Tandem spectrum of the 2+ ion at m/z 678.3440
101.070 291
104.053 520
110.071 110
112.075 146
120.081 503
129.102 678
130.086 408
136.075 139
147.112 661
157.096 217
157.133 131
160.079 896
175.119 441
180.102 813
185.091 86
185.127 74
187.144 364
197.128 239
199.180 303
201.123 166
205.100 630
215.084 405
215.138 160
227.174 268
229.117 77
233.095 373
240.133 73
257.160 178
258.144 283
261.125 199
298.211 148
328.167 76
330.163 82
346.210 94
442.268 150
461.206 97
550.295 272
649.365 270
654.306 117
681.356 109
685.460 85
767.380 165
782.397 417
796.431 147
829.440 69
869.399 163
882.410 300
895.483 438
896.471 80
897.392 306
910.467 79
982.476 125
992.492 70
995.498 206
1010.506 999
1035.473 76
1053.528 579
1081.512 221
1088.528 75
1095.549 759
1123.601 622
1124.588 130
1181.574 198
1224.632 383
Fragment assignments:
* 104.053 = imm M
* 120.081 = imm F
* 175.119 = y1+
* 197.128 = b2-CH4SO+
* 261.125 = b2+
* 550.295 = y4+
* 649.365 = y5+
* 796.431 = y6+
* 910.467 = y7+
* 1095.549 = y9+
* 1181.574 = b10+
Best candidate: LM(ox)ANNFVFLDR
How sure: secure, 99%
Could also be: nothing close
Modifications: oxidation on M2
Chemical formula: C61H94N16O17S
Monoisotopic mass: 1354.6704 Da
Error: +2.3 ppm
Source protein: Alcohol dehydrogenase iron-type/glycerol dehydrogenase GldA domain-containing protein (HMPREF9195_01866, A0AA87NKV4)
Order taken from the database: L1-M2, A3-N4, F8-D10

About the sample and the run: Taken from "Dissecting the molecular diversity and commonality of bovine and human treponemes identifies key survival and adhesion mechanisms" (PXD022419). Peptides were generated by digestion with trypsin. The mass spectrometer used for acquisition was Q Exactive.